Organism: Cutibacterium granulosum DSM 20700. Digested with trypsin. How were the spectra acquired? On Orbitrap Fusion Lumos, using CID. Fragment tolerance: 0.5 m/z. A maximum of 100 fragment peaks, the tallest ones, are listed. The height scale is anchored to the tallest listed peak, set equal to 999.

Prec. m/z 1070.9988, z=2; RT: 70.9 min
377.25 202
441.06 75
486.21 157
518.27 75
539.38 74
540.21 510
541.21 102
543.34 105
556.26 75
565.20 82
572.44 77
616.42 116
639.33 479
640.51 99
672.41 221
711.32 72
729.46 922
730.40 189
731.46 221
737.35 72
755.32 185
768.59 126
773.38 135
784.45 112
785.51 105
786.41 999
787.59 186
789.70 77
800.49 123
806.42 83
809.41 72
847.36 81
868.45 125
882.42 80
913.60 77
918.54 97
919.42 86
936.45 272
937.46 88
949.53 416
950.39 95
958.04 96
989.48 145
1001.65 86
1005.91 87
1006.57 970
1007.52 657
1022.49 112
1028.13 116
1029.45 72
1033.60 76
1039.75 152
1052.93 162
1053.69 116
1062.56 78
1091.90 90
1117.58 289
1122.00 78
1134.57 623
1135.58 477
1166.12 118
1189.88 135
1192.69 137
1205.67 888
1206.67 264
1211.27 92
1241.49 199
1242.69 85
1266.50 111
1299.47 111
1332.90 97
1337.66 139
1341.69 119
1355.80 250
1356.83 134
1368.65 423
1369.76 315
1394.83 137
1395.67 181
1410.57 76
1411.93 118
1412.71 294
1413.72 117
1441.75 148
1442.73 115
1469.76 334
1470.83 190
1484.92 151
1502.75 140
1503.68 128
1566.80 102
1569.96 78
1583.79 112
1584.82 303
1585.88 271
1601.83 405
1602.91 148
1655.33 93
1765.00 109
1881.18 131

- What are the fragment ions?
  m/z 377.25: y3+
m/z 486.21: b5+
m/z 539.38: b6-H2O+
m/z 540.21: y4+
m/z 541.21: y4+ isotope
m/z 639.33: y5+
m/z 640.51: y5+ isotope
m/z 672.41: b7+
m/z 773.38: b8+
m/z 786.41: y6+
m/z 787.59: y6+ isotope
m/z 918.54: b9-H2O+
m/z 936.45: b9+
m/z 937.46: b9+ isotope
m/z 949.53: y7+
m/z 950.39: y7+ isotope
m/z 958.04: y17++
m/z 989.48: b10-H2O+ or y8-NH3+
m/z 1006.57: y8+
m/z 1117.58: b11-H2O+ or y9-NH3+
m/z 1134.57: y9+
m/z 1192.69: b12+
m/z 1205.67: y10+
m/z 1206.67: y10+ isotope
m/z 1337.66: b13-H2O+
m/z 1355.80: b13+
m/z 1356.83: b13+ isotope
m/z 1368.65: y11+
m/z 1369.76: y11+ isotope
m/z 1469.76: y12+
m/z 1470.83: y12+ isotope
m/z 1502.75: b14+
m/z 1503.68: b14+ isotope
m/z 1566.80: y13-H2O+
m/z 1583.79: b15-H2O+
m/z 1584.82: y13+
m/z 1585.88: y13+ isotope
m/z 1601.83: b15+
m/z 1602.91: b15+ isotope
m/z 1765.00: b16+

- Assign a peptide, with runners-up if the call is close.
  ILGSDADTYAQGYFVYDSR - very strong, 99%

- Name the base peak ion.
  mz=786.41; ion=y6+; description=the last 6 residues (FVYDSR), charge 1+